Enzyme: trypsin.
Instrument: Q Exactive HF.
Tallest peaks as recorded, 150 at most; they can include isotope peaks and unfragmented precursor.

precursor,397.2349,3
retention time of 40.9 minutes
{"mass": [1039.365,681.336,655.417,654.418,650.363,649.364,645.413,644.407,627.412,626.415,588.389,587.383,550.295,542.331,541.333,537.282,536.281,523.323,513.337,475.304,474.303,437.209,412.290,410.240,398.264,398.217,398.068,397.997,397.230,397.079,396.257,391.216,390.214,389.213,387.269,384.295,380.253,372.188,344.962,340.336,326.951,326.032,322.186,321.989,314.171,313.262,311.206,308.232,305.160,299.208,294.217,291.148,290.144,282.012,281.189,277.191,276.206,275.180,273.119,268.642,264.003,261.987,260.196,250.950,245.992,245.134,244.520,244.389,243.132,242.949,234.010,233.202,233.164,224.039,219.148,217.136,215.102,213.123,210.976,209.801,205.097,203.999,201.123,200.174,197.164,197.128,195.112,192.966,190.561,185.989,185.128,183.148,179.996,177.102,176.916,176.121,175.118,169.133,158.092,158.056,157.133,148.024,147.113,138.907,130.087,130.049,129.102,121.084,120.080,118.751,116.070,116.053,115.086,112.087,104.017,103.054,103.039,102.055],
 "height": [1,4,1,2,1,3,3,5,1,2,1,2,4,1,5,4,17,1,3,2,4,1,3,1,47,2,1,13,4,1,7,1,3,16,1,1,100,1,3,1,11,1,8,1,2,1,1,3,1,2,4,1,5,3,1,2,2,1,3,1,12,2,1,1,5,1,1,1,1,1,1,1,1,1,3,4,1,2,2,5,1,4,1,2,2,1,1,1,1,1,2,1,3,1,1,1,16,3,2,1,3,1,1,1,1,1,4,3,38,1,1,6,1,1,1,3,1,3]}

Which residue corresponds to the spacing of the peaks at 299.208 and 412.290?
Observed difference: 113.082. Matching residue: leucine or isoleucine (L/I). Residue mass: 113.084.

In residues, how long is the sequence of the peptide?
10 amino acid residues.

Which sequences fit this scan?
KVALELFVDR, probability 99%

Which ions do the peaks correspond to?
175.12 [y1], 290.14 [y2], 389.21 [y3], 195.11 [y3++], 536.28 [y4], 268.64 [y4++], 649.36 [y5], 299.21 [b3], 412.29 [b4], 541.33 [b5], 654.42 [b6], 158.09 [y1-NH3], 273.12 [y2-NH3], 372.19 [y3-NH3], 523.32 [b5-H2O], 200.17 [a2], 384.30 [a4], 513.34 [a5], 314.17 [internal ALE], 102.06 [E immonium], 112.09 [R-NH3 immonium], 120.08 [F immonium], 121.08 [F immonium M+1], 176.12 [y1 M+1], 291.15 [y2 M+1], 390.21 [y3 M+1], 391.22 [y3 M+2], 537.28 [y4 M+1], 650.36 [y5 M+1], 655.42 [b6 M+1]
Probable second peptide in the scan: FGLSLVR/2 at m/z 396.24, with 205.10 [b2], 387.27 [y3], 474.30 [y4], 587.38 [y5], 644.41 [y6]